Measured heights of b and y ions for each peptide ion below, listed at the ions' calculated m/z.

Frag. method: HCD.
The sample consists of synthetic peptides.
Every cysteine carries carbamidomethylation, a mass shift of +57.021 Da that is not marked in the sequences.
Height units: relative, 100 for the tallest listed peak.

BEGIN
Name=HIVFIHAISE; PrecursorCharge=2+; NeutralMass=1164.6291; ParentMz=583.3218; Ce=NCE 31
Product m/z | rel_int | assignment
:--- | :--- | :---
148.060 | 15 | y1
235.092 | 15 | y2
251.150 | 30 | b2
348.177 | 1 | y3
350.219 | 4 | b3
374.219 | 79 | b6^2
409.737 | 100 | b7^2
419.214 | 2 | y4
466.279 | 17 | b8^2
497.287 | 9 | b4
509.795 | 10 | b9^2
556.273 | 8 | y5
610.371 | 18 | b5
669.357 | 3 | y6
747.430 | 5 | b6
816.425 | 3 | y7
818.467 | 6 | b7
915.493 | 14 | y8
931.551 | 3 | b8
1028.578 | 4 | y9
END

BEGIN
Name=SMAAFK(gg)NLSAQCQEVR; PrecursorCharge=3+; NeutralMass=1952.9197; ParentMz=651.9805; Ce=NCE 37
Product m/z | rel_int | assignment
:--- | :--- | :---
175.119 | 37 | y1
219.080 | 63 | b2
274.187 | 24 | y2
290.117 | 37 | b3
361.154 | 8 | b4
403.230 | 13 | y3
531.289 | 13 | y4
691.319 | 43 | y5
819.378 | 41 | y6
890.415 | 61 | y7
977.447 | 100 | y8
1090.531 | 45 | y9
1204.574 | 62 | y10
1446.712 | 7 | y11
END

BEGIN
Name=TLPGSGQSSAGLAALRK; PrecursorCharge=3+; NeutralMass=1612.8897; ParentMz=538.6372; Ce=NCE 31
Product m/z | rel_int | assignment
:--- | :--- | :---
147.113 | 18 | y1
215.139 | 14 | b2
244.171 | 2 | y4^2
279.690 | 5 | y5^2
303.214 | 1 | y2
336.232 | 3 | y6^2
364.742 | 4 | y7^2
400.261 | 3 | y8^2
416.298 | 4 | y3
443.777 | 2 | y9^2
487.335 | 12 | y4
558.372 | 21 | y5
579.833 | 6 | y12^2
623.349 | 10 | y13^2
651.860 | 19 | y14^2
671.456 | 3 | y6
700.386 | 100 | y15^2
728.478 | 11 | y7
799.515 | 5 | y8
886.547 | 4 | y9
973.579 | 5 | y10
END

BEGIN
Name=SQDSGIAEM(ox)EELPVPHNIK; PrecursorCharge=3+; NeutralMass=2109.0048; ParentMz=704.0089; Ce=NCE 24
Product m/z | rel_int | assignment
:--- | :--- | :---
147.113 | 3 | y1
216.098 | 50 | b2
260.197 | 3 | y2
304.679 | 10 | y5^2
331.125 | 15 | b3
374.240 | 4 | y3
402.740 | 16 | y7^2
418.157 | 4 | b4
459.282 | 7 | y8^2
475.178 | 3 | b5
511.299 | 2 | y4
588.262 | 9 | b6
608.352 | 54 | y5
659.299 | 4 | b7
661.842 | 5 | y11^2
707.420 | 3 | y6
726.364 | 8 | y12^2
761.882 | 34 | y13^2
788.342 | 3 | b8
804.473 | 71 | y7
818.424 | 9 | y14^2
846.935 | 23 | y15^2
890.451 | 29 | y16^2
917.557 | 9 | y8
935.378 | 2 | b9
947.964 | 100 | y17^2
1046.599 | 4 | y9
1064.420 | 3 | b10
1175.642 | 3 | y10
1193.463 | 13 | b11
1306.547 | 4 | b12
1322.677 | 2 | y11
1451.720 | 1 | y12
1502.668 | 1 | b14
1522.757 | 2 | y13
END

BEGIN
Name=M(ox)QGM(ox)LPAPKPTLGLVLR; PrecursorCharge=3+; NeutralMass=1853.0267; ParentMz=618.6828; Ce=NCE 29
Product m/z | rel_int | assignment
:--- | :--- | :---
175.119 | 5 | y1
276.101 | 23 | b2
288.203 | 1 | y2
333.123 | 7 | b3
387.271 | 3 | y3
434.784 | 24 | y8^2
480.158 | 9 | b4
498.832 | 3 | y9^2
500.355 | 2 | y4
547.358 | 28 | y10^2
557.377 | 14 | y5
582.877 | 7 | y11^2
593.242 | 13 | b5
631.403 | 100 | y12^2
670.461 | 8 | y6
687.945 | 18 | y13^2
761.332 | 12 | b7
761.463 | 9 | y14^2
771.509 | 6 | y7
789.974 | 73 | y15^2
854.003 | 8 | y16^2
868.561 | 57 | y8
996.656 | 2 | y9
1093.709 | 7 | y10
1261.799 | 3 | y12
END

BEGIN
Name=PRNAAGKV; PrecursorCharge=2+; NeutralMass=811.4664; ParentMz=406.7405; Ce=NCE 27
Product m/z | rel_int | assignment
:--- | :--- | :---
118.086 | 9 | y1
220.124 | 1 | b4^2
246.181 | 12 | y2
254.161 | 6 | b2
284.154 | 1 | b6^2
303.203 | 9 | y3
348.201 | 100 | b7^2
358.214 | 3 | y7^2
368.204 | 3 | b3
374.240 | 2 | y4
439.241 | 10 | b4
510.278 | 57 | b5
559.320 | 2 | y6
567.300 | 100 | b6
695.395 | 16 | b7
END